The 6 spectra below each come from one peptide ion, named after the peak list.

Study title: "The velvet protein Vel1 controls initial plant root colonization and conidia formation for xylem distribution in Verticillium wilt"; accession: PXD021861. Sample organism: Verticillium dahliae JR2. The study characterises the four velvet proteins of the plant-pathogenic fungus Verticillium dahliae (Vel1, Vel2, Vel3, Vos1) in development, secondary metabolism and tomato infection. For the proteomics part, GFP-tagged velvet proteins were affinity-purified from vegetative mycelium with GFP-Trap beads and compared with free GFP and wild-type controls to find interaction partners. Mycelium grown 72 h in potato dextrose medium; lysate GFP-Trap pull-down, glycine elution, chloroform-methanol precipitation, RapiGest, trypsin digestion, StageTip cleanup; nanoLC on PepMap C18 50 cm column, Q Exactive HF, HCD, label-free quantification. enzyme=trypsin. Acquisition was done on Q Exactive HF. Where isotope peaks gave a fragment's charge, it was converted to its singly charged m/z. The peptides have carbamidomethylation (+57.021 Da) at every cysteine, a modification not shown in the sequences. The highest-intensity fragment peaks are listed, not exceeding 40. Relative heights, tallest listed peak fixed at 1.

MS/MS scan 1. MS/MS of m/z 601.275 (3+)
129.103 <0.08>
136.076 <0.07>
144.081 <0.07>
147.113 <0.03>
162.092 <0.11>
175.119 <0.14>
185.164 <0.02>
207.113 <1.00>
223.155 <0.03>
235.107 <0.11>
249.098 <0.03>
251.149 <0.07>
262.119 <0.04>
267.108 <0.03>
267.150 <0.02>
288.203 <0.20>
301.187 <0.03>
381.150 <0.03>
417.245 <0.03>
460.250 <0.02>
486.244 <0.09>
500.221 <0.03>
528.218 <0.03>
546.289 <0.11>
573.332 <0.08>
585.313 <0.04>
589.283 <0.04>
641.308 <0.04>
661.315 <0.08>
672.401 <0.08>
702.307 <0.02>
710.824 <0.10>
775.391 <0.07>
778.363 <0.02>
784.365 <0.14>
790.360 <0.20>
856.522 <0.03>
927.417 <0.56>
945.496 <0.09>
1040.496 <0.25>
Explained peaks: y_1 (175.119), a_2 (207.113), internal HL-CO (223.155), b_2 (235.107), internal EH-H2O (249.098), internal HL (251.149), internal FN (262.119), internal EH (267.108), y_2 (288.203), internal NEH (381.150), y_3 (417.245), internal FNEH (528.218), y_4 (546.289), y_9++ (589.283), y_5 (661.315), y_11-NH3++ (702.307), y_11++ (710.824), y_12++ (784.365), y_6 (790.360), y_7 (927.417), y_8 (1040.496)
Possible peptides:
* SFFNEHLHEDEEIR	99%

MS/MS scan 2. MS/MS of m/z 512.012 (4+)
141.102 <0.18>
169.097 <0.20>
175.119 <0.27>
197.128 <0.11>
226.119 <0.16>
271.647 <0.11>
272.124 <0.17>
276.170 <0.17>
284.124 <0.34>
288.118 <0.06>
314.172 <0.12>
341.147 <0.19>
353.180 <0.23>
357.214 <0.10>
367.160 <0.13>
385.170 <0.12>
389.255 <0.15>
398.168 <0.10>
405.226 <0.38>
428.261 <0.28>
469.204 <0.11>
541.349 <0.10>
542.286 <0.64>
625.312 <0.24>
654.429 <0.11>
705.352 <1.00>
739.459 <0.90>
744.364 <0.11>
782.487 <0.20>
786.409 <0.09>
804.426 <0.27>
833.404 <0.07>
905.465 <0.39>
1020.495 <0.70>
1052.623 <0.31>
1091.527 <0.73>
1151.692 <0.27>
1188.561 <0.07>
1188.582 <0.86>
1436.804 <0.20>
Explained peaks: internal AP-CO (141.102), internal AP (169.097), y_1 (175.119), internal PQ (226.119), y_4++ (271.647), b_2 (276.170), internal PAD (284.124), internal ADT (288.118), internal PQD (341.147), y_5++ (353.180), internal PADT (385.170), b_3 (389.255), internal PQDG (398.168), y_3 (405.226), internal PQDGA (469.204), y_4 (542.286), y_5 (705.352), b_7 (786.409), y_6 (804.426), y_7 (905.465), y_8 (1020.495), y_9 (1091.527), y_10 (1188.582)
Possible peptides:
* FKIPQDGAPADTVYHMVR	99%

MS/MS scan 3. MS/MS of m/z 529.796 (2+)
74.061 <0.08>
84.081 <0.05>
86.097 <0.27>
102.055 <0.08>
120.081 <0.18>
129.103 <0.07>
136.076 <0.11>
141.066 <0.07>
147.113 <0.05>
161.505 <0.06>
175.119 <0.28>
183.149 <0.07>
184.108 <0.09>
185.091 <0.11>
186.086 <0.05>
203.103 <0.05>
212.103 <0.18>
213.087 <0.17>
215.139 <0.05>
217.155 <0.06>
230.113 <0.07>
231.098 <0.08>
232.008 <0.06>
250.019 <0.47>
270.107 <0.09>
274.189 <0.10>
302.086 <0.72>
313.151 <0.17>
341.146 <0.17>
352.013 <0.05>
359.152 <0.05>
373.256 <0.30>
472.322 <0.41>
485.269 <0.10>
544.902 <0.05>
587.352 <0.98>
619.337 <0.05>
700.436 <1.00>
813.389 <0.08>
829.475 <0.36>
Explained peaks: immonium T (74.061), immonium L/I (86.097), immonium E (102.055), y_1 (175.119), internal TE-CO (203.103), b_3-H2O (212.103), internal TE-H2O (213.087), b_3 (230.113), internal TE (231.098), y_2 (274.189), b_4-H2O (341.146), b_4 (359.152), y_3 (373.256), y_4 (472.322), y_9-H2O++ (485.269), y_5 (587.352), y_6 (700.436), y_7 (829.475)
Possible peptides:
* AGTELDVVVR	99%

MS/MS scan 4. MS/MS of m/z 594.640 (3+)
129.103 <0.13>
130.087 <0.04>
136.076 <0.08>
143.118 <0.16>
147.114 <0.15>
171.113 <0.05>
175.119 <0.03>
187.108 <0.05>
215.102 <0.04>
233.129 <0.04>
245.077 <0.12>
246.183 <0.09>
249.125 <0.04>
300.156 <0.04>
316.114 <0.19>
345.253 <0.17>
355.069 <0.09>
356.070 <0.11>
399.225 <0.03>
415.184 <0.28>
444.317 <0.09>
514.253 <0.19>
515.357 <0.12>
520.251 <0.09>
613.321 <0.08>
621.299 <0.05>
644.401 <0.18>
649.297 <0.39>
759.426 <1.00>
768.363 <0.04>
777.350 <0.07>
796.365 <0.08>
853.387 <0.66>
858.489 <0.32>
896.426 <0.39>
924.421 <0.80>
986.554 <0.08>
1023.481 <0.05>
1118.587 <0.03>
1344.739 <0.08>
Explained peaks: y_1-H2O (129.103), y_1-NH3 (130.087), internal AV-CO (143.118), y_1 (147.114), internal AV (171.113), internal VD-CO (187.108), internal VD (215.102), internal DE (245.077), y_2 (246.183), internal EAV (300.156), internal DEA (316.114), y_3 (345.253), internal EAVV (399.225), internal AVDE (415.184), y_4 (444.317), y_5 (515.357), b_4 (520.251), a_5 (621.299), y_6 (644.401), b_5 (649.297), y_7 (759.426), b_6 (796.365), b_7 (853.387), y_8 (858.489), a_8 (896.426), b_8 (924.421), y_10 (986.554), b_9 (1023.481)
Possible peptides:
* SRFEEFGAVDEAVVVK	99%

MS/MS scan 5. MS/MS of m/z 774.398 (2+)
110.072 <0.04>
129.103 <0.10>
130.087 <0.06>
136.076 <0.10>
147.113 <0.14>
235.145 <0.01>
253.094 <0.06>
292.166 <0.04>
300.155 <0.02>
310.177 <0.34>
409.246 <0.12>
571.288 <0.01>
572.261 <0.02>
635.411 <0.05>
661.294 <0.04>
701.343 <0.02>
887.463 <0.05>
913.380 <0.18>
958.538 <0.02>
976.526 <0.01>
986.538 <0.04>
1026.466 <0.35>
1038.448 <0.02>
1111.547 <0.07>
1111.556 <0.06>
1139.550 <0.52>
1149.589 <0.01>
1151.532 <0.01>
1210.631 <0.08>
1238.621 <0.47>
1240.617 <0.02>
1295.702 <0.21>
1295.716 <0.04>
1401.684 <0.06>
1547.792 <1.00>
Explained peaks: immonium H (110.072), y_1-H2O (129.103), y_1-NH3 (130.087), immonium Y (136.076), y_1 (147.113), b_2 (253.094), y_2-H2O (292.166), y_2 (310.177), y_3 (409.246), b_4 (572.261), y_5 (635.411), b_11++ (701.343), b_7 (913.380), b_8 (1026.466), a_9 (1111.556), b_9 (1139.550), a_10 (1210.631), b_10 (1238.621), y_10 (1295.702), b_11 (1401.684), p (1547.792)
Possible peptides:
* HDYRPEDLIVYK	99%

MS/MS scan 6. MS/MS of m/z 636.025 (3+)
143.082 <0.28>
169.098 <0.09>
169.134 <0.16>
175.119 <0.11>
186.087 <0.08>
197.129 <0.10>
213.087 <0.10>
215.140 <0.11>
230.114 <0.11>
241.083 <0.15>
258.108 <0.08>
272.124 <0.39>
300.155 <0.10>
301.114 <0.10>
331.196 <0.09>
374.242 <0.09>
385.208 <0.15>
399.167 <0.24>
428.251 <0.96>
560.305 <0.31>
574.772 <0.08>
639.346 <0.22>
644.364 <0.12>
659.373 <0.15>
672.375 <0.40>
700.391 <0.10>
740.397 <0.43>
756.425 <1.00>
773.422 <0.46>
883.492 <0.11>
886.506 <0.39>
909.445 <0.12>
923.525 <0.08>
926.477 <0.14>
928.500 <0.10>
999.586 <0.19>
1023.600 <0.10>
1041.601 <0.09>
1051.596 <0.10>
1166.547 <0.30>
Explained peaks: b_2 (186.087), internal GEL (300.155), b_3 (301.114), y_4 (374.242), y_9++ (428.251), y_6 (560.305), y_7 (659.373), y_8 (756.425), b_8 (883.492)
Possible peptides:
* GQDLVLKEPAVPVGELGGK	90%